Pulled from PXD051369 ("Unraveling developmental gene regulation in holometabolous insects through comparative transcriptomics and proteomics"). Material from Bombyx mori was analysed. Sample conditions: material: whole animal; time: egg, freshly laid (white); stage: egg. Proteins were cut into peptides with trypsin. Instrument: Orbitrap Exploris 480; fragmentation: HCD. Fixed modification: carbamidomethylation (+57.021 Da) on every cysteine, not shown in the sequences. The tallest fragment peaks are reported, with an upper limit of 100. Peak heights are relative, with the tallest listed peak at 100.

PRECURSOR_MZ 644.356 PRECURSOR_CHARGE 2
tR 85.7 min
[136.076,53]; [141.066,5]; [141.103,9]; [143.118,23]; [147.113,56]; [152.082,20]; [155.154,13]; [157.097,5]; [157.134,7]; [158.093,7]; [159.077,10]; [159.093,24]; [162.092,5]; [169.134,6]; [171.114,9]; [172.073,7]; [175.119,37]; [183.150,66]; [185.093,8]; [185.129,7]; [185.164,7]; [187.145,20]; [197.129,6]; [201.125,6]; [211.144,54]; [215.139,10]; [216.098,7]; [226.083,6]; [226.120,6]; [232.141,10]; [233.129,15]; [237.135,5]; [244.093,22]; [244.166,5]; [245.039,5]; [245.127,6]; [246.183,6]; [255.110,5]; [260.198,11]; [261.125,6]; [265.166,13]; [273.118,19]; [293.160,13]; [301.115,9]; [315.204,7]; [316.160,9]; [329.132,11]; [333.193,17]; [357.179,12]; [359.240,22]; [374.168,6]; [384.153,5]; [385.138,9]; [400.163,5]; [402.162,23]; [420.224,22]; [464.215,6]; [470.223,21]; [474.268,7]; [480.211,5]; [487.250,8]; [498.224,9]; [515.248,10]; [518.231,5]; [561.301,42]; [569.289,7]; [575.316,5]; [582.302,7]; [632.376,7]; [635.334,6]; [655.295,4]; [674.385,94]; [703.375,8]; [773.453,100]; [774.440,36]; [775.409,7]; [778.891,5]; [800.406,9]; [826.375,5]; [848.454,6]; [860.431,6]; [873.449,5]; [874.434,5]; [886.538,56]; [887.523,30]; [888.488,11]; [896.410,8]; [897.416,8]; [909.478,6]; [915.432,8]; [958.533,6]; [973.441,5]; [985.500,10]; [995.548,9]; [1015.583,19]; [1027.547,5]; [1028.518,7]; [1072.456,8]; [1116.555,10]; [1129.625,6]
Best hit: TGNELVLSDLAR, probability 90%
Theoretical neutral mass: 1286.6830 Da; Share of listed intensity explained: 36%; Cleavages seen: 9 of 11; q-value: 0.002; Stretches of unproven order: T1-G2, L10-A11
Assignments: 141.066 -> b2-H2O, 158.093 -> y1-NH3, 159.077 -> b2, 175.119 -> y1, 245.127 -> a3, 255.110 -> b3-H2O, 273.118 -> b3, 301.115 -> internal GNE, 357.179 -> internal NEL, 359.240 -> y3, 374.168 -> a4, 384.153 -> b4-H2O, 385.138 -> b4-NH3, 402.162 -> b4, 474.268 -> y4, 487.250 -> a5, 498.224 -> b5-NH3, 515.248 -> b5, 561.301 -> y5, 674.385 -> y6, 773.453 -> y7, 886.538 -> y8, 1015.583 -> y9, 1129.625 -> y10